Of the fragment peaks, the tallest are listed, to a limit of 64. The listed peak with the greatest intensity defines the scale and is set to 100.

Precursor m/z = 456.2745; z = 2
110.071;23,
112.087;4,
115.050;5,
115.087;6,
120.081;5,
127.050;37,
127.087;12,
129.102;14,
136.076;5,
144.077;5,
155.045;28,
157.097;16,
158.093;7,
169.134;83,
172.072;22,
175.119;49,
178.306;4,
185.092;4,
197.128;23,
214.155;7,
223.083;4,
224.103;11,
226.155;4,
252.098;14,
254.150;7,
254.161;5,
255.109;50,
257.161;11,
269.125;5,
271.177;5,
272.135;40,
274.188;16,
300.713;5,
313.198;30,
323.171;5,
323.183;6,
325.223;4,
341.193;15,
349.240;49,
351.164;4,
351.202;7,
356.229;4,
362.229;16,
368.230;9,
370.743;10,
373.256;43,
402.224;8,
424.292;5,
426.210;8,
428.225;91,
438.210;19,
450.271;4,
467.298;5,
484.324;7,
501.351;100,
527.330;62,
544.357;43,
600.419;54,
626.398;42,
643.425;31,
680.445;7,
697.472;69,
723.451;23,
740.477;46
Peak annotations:
mz,ion
175.119,y1 +R
274.188,y2 +V
373.256,y3 +V
544.357,y4 +K[Carbamyl]
643.425,y5 +V
740.477,y6 +P
370.743,y6++
172.072,b2 +GN
269.125,b3 +P
158.093,y1-NH3
257.161,y2-NH3
356.229,y3-NH3
527.330,y4-NH3
626.398,y5-NH3
723.451,y6-NH3
362.229,y6-NH3++
155.045,b2-NH3
252.098,b3-NH3
351.164,b4-NH3
144.077,a2
368.230,PVK[Carbamyl] internal
467.298,PVK[Carbamyl]V internal
112.087,imm R-NH3
Assignment: GNPVK[Carbamyl]VVR [highly likely, 85%]; none of these [less likely, 15%]
Mods: carbamylation on K5 | Monoisotopic mass: 910.5348 Da | Precursor mass error: -0.4 ppm | Matched intensity: 37% | Cleavages seen: 6 of 7 | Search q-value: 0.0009 | Protein: protein-glutamine gamma-glutamyltransferase (O3P69_015979, A0AAW0T978) | Precursor neutral mass: 910.534 Da | Order not shown by the fragments: G1-N2

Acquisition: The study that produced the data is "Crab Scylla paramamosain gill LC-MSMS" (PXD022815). The biological source of the sample is Scylla paramamosain. The protease used was trypsin. The spectra come from Orbitrap Fusion Lumos, and fragmentation was by HCD.